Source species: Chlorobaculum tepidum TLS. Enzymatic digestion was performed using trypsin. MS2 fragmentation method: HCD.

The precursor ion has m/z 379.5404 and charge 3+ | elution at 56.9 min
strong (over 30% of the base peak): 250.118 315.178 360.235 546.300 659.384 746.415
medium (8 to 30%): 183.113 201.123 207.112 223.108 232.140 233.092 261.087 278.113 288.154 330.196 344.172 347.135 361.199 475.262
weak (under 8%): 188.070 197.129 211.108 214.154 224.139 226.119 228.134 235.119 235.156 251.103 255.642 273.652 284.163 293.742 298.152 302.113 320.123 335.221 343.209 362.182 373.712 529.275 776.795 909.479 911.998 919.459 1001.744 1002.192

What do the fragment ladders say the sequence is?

Precursor m/z 379.5404 at 3+ works out to 1135.599 Da neutral mass.

y series read C-terminus first; origin at water plus a proton (19.018):
y2 232.140: +213.122 = a gap (could be G + R, or N + V, in either order)
y3 360.235: +128.095 = K
y4 475.262: +115.027 = D
y5 546.300: +71.038 = A
y6 659.384: +113.084 = L/I
y7 746.415: +87.031 = S
y8 909.479: +163.064 = Y
End of the y ladder to MH+: 227.13 = a gap (could be A + R, or L/I + N, or Q + V, in either order)

These singly charged ions give only part of the sequence: (227.13 Da)YSLADK(213.122 Da). Any L could be I.

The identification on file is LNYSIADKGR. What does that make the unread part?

Gap 227.13 -> LN (227.127)
Gap 213.122 -> GR (213.123)
The peptide's calculated mass is 1135.599 Da.

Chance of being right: 99%
Assigned peaks: 183.11 = internal SI-H2O, 201.12 = internal SI, 211.11 = b2-NH3, 223.11 = internal YS-CO, 228.13 = b2, 232.14 = y2, 233.09 = internal YS-H2O, 250.12 = internal NY-CO, 251.10 = internal YS, 273.65 = y5++, 278.11 = internal NY, 330.20 = y6++, 343.21 = y3-NH3, 360.24 = y3, 373.71 = y7++, 475.26 = y4, 529.28 = y5-NH3, 546.30 = y5, 659.38 = y6, 746.42 = y7, 909.48 = y8